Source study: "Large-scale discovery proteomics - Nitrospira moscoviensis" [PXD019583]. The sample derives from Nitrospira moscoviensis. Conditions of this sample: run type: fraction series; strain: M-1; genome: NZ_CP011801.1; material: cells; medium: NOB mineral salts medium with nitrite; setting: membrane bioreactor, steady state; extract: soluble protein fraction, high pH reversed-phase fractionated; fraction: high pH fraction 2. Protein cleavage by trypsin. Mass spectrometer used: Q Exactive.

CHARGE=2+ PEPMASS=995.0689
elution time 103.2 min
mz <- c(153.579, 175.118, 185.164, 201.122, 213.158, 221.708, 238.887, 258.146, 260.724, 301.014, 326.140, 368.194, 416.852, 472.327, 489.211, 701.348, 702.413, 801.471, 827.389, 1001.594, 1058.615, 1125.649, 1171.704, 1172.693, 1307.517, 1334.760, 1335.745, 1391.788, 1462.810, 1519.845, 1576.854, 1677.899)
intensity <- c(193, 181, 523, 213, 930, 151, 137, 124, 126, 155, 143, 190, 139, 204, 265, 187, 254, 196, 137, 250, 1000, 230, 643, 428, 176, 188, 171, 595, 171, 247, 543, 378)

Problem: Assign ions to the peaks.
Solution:
175.118 y(1)
472.327 y(4)
702.413 y(6)
801.471 y(7)
1001.594 y(9)
1058.615 y(10)
1171.704 y(11)
1334.760 y(12)
1391.788 y(13)
1462.810 y(14)
1519.845 y(15)
1576.854 y(16)
1677.899 y(17)
213.158 b(2)
185.164 a(2)
201.122 int(VT)
258.146 int(VTG)

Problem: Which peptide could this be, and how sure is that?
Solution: VLVTGGAGYIGSIVTEALLR (confidence 0.99)

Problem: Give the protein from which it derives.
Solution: UDP-glucose 4-epimerase (galE, A0A0K2GF41), residues 3 to 22.